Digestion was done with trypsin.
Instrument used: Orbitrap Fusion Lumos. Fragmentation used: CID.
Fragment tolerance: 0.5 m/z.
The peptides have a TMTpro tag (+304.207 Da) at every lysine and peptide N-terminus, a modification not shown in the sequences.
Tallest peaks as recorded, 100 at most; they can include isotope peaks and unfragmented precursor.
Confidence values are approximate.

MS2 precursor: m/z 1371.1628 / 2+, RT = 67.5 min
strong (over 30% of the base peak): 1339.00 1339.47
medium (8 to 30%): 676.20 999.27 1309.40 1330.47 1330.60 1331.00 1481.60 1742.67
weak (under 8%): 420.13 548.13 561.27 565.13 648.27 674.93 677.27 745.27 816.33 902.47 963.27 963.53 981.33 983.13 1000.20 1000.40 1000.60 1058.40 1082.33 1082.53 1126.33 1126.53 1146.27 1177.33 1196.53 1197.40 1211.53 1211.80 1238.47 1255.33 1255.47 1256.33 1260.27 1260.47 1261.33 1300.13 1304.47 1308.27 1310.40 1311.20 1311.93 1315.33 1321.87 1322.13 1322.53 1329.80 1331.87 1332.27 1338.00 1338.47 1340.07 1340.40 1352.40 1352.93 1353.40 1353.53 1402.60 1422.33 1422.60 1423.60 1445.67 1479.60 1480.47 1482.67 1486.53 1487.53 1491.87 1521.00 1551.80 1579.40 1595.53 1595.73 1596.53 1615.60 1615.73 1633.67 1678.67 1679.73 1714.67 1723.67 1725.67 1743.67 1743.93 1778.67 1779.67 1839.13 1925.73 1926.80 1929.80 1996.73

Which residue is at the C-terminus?
Arginine, written R.

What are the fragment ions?
y4 = 561.27; y7 +NLN = 902.47; y8 +P = 999.27; y9 +M(ox) = 1146.27; y10 +N = 1260.47; y12 +IL = 1486.53; y13 +E = 1615.73; y14 +Y = 1778.67; y16 +AF = 1996.73; b1 +D = 420.13; b2 +Q = 548.13; b3 +Q = 676.20; b4 +S(-h2o) = 745.27; b5 +A = 816.33; b7 +FY = 1126.33; b8 +E = 1255.33; b10 +IL = 1481.60; b11 +N = 1595.73; b12 +M(ox) = 1742.67; y8-H2O = 981.33; b8-NH3 = 1238.47; b12-NH3 = 1725.67; a3 = 648.27; b3 M+1 = 677.27; y8 M+1 = 1000.20; y10 M+1 = 1261.33; b10 M+1 = 1482.67; y12 M+1 = 1487.53; b11 M+1 = 1596.53; b12 M+1 = 1743.67; y14 M+1 = 1779.67

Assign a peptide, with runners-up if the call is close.
DQQS(-h2o)AFYEILNM(ox)PNLNEEQR
Confidence in the match: 90%
Next best: n/a